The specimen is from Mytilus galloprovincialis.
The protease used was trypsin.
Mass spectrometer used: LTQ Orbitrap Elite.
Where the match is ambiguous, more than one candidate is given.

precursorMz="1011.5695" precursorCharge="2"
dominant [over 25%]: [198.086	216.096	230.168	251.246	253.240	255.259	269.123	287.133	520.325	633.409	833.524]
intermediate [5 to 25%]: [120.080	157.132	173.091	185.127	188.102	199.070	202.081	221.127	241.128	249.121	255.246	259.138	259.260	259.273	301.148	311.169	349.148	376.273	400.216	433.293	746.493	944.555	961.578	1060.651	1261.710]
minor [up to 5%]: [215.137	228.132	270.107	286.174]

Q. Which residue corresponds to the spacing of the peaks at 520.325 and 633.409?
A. The spacing comes out at 113.084. That corresponds to leucine or isoleucine (L/I), residue mass 113.084.

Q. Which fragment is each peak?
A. 376.273 y(1) +K(tmt); 433.293 y(2) +G; 520.325 y(3) +S; 633.409 y(4) +I; 746.493 y(5) +L; 833.524 y(6) +S; 961.578 y(7) +Q; 1060.651 y(8) +V; 1261.710 y(10) +SN; 216.096 b(2) +NT; 287.133 b(3) +A; 400.216 b(4) +L; 944.555 y(7)-NH3; 198.086 b(2)-H2O; 199.070 b(2)-NH3; 269.123 b(3)-H2O; 270.107 b(3)-NH3; 188.102 a(2); 259.138 a(3); 157.132 internal-AL-CO; 173.091 internal-TA; 185.127 internal-AL; 202.081 internal-SN; 215.137 internal-LT; 221.127 internal-TF-CO; 228.132 internal-VQ; 249.121 internal-TF; 286.174 internal-TAL; 301.148 internal-SNV; 349.148 internal-FSN; 120.080 imm(F); 230.168 cleaved tag

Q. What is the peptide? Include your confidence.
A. NTALLTFSNVQSLISGK(tmt)
ID confidence: high, 99%

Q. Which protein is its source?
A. VWFD domain-containing protein (MGAL_10B092382A, A0A8B6HNF8), residues 1368 to 1384.

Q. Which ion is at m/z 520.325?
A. The ion observed at m/z 520.325 is y(3). It represents the last 3 residues (SGK), charge 1+.

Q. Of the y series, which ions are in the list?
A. y1, y2, y3, y4, y5, y6, y7, y8 and y10.